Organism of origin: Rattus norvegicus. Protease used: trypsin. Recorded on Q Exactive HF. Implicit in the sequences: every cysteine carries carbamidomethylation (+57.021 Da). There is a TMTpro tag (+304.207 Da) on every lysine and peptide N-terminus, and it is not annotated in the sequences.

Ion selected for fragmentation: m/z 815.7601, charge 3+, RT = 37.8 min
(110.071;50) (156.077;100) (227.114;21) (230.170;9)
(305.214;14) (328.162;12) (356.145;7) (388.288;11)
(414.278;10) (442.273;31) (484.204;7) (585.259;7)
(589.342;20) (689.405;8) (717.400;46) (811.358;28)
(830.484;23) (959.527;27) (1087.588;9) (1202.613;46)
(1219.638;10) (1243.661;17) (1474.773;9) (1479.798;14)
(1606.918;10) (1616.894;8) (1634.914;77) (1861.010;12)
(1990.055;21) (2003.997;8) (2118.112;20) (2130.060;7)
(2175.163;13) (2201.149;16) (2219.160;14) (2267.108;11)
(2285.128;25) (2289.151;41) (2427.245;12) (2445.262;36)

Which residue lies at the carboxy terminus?
It is histidine (H).

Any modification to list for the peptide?
No, none to report.

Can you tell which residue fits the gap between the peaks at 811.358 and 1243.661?
It works out to 432.303, which fits lysine (K) with a TMTpro tag (residue mass 432.302).

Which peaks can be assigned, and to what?
  110.071 imm. H
  156.077 y1
  227.114 y2
  305.214 intact tag
  328.162 y3
  356.145 PEE internal
  414.278 a1
  442.273 b1
  484.204 PEEQ internal
  585.259 y5
  589.342 b2
  689.405 a3
  717.400 b3
  811.358 y7
  830.484 b4
  959.527 b5
  1087.588 b6
  1202.613 b7
  1243.661 y8
  1606.918 a8
  1616.894 b8-H2O
  1634.914 b8
  1861.010 b10
  1990.055 b11
  2003.997 y14
  2118.112 b12
  2201.149 b13-H2O
  2219.160 b13
  2445.262 prec

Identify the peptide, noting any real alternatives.
HFQLEQDKPEEQTAH
How sure: high

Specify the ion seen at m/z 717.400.
m/z 717.400 = b3; the first 3 residues (HFQ), charge 1+.

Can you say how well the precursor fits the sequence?
Theory gives m/z 815.7600; the error is then +0.1 ppm.